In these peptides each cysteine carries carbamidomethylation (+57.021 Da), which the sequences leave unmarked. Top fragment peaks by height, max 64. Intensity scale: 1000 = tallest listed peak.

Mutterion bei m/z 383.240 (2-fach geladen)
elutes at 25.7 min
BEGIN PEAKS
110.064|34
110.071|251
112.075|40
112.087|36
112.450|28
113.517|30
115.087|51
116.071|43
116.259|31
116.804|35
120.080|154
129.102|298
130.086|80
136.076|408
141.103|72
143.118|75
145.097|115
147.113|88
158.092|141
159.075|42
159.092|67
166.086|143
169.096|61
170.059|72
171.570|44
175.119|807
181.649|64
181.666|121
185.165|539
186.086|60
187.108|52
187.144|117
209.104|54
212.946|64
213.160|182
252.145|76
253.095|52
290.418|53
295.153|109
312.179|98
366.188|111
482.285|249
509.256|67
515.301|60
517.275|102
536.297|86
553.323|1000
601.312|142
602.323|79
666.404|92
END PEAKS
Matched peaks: H immonium at 110.071, R-NH3 immonium at 112.087, y1-NH3 at 158.092, y1 at 175.119, a2 at 185.165, internal-AH at 209.104, b2 at 213.160, y2-NH3 at 295.153, y2 at 312.179, y3-NH3 at 366.188, y4 at 482.285, y5-NH3 at 536.297, y5 at 553.323, y6 at 666.404
Hits:
* VIAVAHR: confident
Formula: C34H60N12O8
Matched intensity: 55%
Bonds covered: 5 of 6
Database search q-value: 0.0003
Protein: Probable cation-transporting ATPase I (ctpH, P96271)
Protein positions: 1091-1097
Species: Mycobacterium tuberculosis
Residues whose order the peaks leave open: V4-A5

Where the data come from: The sample was prepared from Mycobacterium tuberculosis H37Rv. Proteolysis: trypsin. The experiment used Orbitrap Eclipse as its mass spectrometer.